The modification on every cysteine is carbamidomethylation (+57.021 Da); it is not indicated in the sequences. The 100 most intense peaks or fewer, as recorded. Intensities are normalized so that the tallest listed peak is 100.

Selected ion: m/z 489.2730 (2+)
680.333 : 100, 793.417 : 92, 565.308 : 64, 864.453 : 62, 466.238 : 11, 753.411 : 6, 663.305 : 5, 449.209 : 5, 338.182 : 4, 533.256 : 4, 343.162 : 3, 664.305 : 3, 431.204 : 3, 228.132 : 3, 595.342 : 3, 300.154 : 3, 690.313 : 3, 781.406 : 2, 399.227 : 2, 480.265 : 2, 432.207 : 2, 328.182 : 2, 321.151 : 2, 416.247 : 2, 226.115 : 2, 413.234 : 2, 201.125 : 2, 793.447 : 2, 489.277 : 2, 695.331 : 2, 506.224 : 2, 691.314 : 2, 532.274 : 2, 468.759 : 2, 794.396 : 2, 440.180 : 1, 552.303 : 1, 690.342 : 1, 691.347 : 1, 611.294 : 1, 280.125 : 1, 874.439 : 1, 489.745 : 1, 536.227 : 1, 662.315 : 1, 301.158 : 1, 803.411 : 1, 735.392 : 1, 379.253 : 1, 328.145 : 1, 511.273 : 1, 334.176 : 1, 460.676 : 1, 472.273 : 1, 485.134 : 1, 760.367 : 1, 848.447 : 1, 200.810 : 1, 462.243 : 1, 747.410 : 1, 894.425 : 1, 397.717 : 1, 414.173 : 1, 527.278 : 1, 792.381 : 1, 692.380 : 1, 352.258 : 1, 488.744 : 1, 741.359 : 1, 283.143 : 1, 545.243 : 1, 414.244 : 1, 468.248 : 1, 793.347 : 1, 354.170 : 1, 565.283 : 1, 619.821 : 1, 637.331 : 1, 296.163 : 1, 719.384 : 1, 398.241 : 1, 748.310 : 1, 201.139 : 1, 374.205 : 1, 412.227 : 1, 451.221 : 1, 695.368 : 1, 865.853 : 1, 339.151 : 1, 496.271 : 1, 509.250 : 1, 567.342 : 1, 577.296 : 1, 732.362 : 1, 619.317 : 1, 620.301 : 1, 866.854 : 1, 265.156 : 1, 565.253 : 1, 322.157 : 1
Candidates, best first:
1. IAIDVQYR | almost certain
Elemental formula: C44H72N12O13 | Theoretical neutral mass: 976.5342 Da | Matched intensity: 78% | Bonds covered: 6 of 7 | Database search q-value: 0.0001 | Protein match: Nucleus-vacuole junction protein 2 (NVJ2, Q06833) | Residues: 382-389 | Precursor neutral mass: 976.531 Da | Order not fixed by the main ion series: Y7-R8
Peak identities:
mz,ion
228.132,int VQ
300.154,int AID
301.158,int AID M+1
321.151,y2-NH3
322.157,y2-NH3 M+1
328.182,int IDV
338.182,y2
343.162,int DVQ
413.234,b4
449.209,y3-NH3
466.238,y3
480.265,parent-H2O++
506.224,int DVQY
565.308,y4
662.315,y5-H2O
663.305,y5-NH3
664.305,y5-NH3 M+1
680.333,y5
793.417,y6
864.453,y7

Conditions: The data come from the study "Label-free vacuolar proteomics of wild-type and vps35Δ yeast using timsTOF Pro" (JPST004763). Material from Saccharomyces cerevisiae was analysed. Enzyme used for proteolysis: trypsin. Measurements were performed with timsTOF Pro as the instrument.